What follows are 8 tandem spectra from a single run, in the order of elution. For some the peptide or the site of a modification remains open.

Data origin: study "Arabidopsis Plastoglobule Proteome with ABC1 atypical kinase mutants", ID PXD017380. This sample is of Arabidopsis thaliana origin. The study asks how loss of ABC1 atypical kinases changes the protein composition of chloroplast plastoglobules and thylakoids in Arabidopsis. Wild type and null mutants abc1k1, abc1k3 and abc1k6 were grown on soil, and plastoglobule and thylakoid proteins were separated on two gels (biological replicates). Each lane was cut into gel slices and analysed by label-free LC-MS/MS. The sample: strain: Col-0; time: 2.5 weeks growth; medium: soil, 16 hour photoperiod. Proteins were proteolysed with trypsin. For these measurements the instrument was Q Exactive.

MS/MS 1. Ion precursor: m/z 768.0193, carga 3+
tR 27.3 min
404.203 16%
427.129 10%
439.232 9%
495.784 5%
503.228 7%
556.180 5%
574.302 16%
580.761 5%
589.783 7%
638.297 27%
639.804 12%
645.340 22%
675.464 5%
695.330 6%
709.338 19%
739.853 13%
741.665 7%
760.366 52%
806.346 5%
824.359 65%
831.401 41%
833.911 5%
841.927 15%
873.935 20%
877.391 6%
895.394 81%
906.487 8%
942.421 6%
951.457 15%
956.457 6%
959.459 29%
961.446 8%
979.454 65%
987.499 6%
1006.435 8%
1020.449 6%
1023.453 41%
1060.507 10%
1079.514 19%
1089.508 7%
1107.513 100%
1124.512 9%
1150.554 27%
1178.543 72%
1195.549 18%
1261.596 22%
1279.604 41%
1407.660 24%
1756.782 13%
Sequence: [-17.0265]-QEEGEGRPLQATQADASM[+15.9949]GATR, fairly confident, 90%
Matched peaks: b10+ at 1107.51; y9+ at 895.39; b11+ at 1178.54; b9+ at 979.45; y8+ at 824.36; y8-CH4SO+ at 760.37; b12+ at 1279.60; y9-CH4SO+ at 831.40; y10+ at 1023.45; y10-CH4SO+ at 959.46; a11+ at 1150.55; y6+ at 638.30; b13+ at 1407.66; y7-CH4SO+ at 645.34; b12-H2O+ at 1261.60; y17++ at 873.94; y7+ at 709.34; a10+ at 1079.51; y12+ at 1195.55; y6-CH4SO+ at 574.30; a9+ at 951.46; b14++ at 739.85; y11-CH4SO+ at 1060.51; y11+ at 1124.51; y10-NH3+ at 1006.44; b9-H2O+ at 961.45; b11++ at 589.78; b10-H2O+ at 1089.51; y10-H2O++ at 503.23; y9-H2O+ at 877.39; b13-H2O++ at 695.33; b5+ at 556.18; b11-H2O++ at 580.76; y8-H2O+ at 806.35

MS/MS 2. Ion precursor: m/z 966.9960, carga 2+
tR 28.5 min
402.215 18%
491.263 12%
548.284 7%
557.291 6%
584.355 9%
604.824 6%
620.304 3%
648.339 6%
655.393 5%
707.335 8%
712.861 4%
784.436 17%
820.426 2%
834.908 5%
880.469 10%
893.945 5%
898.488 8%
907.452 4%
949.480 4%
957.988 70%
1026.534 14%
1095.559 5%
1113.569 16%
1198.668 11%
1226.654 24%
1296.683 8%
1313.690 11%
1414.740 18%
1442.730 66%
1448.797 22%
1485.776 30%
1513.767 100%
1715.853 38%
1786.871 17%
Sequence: RVSAGLAENQSLSEAWSK, confident, 99%
Matched peaks: b15+ at 1513.77; precursor-H2O++ at 957.99; b14+ at 1442.73; a15+ at 1485.78; b12+ at 1226.65; a14+ at 1414.74; y3-H2O+ at 402.22; b8+ at 784.44; b17+ at 1786.87; b11+ at 1113.57; b10+ at 1026.53; y4+ at 491.26; b13+ at 1313.69; b9-H2O+ at 880.47; b6+ at 584.36; y6+ at 707.34; b9+ at 898.49; b11-H2O++ at 548.28; b13-H2O++ at 648.34; b11++ at 557.29; b12-H2O++ at 604.82; b7+ at 655.39; b11-H2O+ at 1095.56; b17++ at 893.95; b14-H2O++ at 712.86; y8+ at 907.45; y5+ at 620.30; y7+ at 820.43

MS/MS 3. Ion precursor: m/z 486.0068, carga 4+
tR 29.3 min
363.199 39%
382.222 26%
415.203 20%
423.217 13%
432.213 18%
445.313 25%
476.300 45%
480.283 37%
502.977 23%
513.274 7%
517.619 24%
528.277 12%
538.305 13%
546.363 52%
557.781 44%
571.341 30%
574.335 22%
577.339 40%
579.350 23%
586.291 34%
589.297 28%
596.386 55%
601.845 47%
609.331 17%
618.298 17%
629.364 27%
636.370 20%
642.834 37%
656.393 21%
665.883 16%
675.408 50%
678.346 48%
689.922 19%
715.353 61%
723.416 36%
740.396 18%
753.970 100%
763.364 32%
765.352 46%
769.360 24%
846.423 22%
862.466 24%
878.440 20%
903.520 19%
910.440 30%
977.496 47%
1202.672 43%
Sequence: NEFGYKPTTDLETGLKK, fairly confident, 90%
Matched peaks: y5+ at 546.36; y6+ at 675.41; y11++ at 601.85; y11+ at 1202.67; y4+ at 445.31; y14+++ at 517.62; y8+ at 903.52; y12++ at 665.88

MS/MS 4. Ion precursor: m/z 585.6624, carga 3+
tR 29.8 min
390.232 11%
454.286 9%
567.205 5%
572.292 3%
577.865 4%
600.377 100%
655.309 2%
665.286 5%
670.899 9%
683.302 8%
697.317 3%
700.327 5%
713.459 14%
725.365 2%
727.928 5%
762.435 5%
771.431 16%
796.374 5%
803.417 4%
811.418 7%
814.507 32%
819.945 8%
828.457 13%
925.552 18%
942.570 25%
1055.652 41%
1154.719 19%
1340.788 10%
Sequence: VNSNGEVLQTIPLKDK, confident, 99%
Matched peaks: y5+ at 600.38; y9+ at 1055.65; y7+ at 814.51; y8+ at 942.57; y10+ at 1154.72; y8-NH3+ at 925.55; y14++ at 771.43; y6+ at 713.46; y15++ at 828.46; y3+ at 390.23; y12+ at 1340.79; y12++ at 670.90; b7-NH3+ at 683.30; y15-NH3++ at 819.95; y13++ at 727.93; y14-H2O++ at 762.44; b7+ at 700.33; y10++ at 577.87

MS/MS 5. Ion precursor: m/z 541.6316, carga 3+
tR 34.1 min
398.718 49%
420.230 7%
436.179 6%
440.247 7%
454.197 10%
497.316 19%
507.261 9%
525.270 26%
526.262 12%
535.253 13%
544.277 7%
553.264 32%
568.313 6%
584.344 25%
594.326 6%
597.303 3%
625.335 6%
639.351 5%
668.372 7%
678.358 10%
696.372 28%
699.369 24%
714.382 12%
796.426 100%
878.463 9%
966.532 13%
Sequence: AGSGVATLGLPDSPGVPK, fairly confident, 90%
Matched peaks: y8+ at 796.43; y8++ at 398.72; int(PDSPGV) at 553.26; b9-H2O+ at 696.37; y6+ at 584.34; y7+ at 699.37; y5+ at 497.32; y10+ at 966.53; b9+ at 714.38; b7-H2O+ at 526.26; int(PDSPG) at 454.20; b7+ at 544.28; b8-H2O+ at 639.35

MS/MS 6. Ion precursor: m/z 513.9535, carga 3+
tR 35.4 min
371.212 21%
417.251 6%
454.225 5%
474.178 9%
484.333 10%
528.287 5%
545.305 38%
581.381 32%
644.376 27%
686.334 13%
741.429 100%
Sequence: VLSDVGDIPVQEIR, leaning, 80%; or VLTDVGDVPVQEIR, doubtful, 5%
Matched peaks (top candidate): y6+ at 741.43; y4+ at 545.31; y5+ at 644.38; y6++ at 371.21; b7+ at 686.33; y3+ at 417.25; y4-NH3+ at 528.29

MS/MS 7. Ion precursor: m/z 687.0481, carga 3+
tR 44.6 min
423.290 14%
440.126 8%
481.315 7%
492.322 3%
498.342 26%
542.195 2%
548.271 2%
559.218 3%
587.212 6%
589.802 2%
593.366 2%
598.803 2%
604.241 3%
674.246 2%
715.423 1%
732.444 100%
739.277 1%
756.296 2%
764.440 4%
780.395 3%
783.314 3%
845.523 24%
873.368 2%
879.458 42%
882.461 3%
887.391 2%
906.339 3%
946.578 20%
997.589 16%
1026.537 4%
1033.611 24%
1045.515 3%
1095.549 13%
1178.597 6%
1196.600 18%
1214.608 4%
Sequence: APLVVAAIQTLGNMGESLFK, tentative, 60%
Matched peaks: b9-H2O+ at 845.52; b10-H2O+ at 946.58; y11+ at 1196.60; y10+ at 1095.55; y11-H2O+ at 1178.60; y11++ at 598.80; y10++ at 548.27; y11-H2O++ at 589.80

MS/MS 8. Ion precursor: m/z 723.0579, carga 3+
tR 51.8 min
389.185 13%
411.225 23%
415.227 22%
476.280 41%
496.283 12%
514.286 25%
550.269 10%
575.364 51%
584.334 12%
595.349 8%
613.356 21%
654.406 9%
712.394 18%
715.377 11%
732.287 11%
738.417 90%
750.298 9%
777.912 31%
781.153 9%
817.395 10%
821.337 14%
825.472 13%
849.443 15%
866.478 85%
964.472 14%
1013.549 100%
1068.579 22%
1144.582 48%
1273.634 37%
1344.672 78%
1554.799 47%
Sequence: VVDSLVPLAEMFQYVSTLR, confident, 99%
Matched peaks: y8+ at 1013.55; y6+ at 738.42; y7+ at 866.48; y11+ at 1344.67; y9+ at 1144.58; y13+ at 1554.80; y4+ at 476.28; y10+ at 1273.63; y13++ at 777.91; b5+ at 514.29; int(PLAE) at 411.23; b6+ at 613.36; y7-NH3+ at 849.44; b5-H2O+ at 496.28; b6-H2O+ at 595.35